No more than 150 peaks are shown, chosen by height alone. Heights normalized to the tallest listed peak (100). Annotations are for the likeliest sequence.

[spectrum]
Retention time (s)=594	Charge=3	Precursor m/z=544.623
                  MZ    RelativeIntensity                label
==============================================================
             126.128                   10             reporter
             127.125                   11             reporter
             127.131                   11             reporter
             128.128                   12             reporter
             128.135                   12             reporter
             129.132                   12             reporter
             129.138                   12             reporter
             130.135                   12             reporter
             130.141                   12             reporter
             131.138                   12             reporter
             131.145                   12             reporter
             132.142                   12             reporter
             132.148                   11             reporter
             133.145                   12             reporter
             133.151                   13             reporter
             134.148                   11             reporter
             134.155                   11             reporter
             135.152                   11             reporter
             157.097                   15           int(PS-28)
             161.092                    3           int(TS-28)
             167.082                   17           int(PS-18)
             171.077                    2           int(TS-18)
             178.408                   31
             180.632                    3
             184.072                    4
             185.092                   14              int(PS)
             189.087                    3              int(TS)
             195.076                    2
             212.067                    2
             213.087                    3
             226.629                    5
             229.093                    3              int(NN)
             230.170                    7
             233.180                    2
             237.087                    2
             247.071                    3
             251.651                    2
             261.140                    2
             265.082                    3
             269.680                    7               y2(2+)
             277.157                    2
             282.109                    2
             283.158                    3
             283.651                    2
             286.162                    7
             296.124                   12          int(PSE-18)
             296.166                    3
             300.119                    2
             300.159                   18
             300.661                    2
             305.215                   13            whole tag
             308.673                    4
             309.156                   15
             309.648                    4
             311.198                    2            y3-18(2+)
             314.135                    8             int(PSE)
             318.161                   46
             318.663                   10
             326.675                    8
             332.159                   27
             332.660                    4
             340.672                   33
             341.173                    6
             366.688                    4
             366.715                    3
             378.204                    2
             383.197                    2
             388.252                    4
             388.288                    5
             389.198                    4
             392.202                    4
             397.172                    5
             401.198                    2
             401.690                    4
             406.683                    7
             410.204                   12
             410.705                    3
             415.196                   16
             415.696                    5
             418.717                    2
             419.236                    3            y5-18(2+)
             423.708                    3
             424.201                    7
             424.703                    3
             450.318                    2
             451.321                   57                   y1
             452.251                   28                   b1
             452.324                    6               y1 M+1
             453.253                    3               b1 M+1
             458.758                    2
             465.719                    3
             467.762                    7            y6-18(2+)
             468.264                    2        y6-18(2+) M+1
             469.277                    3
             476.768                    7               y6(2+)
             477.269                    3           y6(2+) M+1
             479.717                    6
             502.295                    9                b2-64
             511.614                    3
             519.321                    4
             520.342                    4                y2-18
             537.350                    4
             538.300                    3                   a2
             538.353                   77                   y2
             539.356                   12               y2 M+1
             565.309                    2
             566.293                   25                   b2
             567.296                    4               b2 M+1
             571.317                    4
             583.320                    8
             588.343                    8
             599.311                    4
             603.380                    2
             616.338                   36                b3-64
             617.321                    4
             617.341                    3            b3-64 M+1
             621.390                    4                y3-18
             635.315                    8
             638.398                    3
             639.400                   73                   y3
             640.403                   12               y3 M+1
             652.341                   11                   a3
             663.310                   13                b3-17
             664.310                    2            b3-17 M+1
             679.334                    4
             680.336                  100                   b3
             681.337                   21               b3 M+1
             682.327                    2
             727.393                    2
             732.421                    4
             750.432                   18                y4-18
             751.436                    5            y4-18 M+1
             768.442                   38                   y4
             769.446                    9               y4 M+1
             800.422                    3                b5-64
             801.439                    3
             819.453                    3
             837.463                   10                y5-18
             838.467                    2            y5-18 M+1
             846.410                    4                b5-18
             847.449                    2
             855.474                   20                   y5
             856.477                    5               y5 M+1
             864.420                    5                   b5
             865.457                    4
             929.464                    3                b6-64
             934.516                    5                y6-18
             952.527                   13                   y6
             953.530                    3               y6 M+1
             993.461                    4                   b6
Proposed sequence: (+304.21)-M(+15.99)NNPSETSK(+304.21) (confidence 0.99)
Calculated mass: 1630.8482 Da | Matched intensity: 68% | Cleavages seen: 8 of 8 | Protein match: POU domain, class 2, transcription factor 1 (POU2F1, P14859) | Precursor neutral mass: 1630.847 Da

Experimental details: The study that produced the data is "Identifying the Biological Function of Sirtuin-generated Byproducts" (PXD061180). The sample under study is from Homo sapiens. Sample details: strain: HCT116; material: cell lysate; extract: soluble fraction after 48-58 °C heat gradient; multiplexed treatments: water control, O-acetyl-ADP-ribose, ADP-ribose, nicotinamide, NAD, AMP (1 mM each). Proteins were digested with trypsin. Peptides were fragmented with HCD and the spectra were recorded on Orbitrap Fusion Lumos.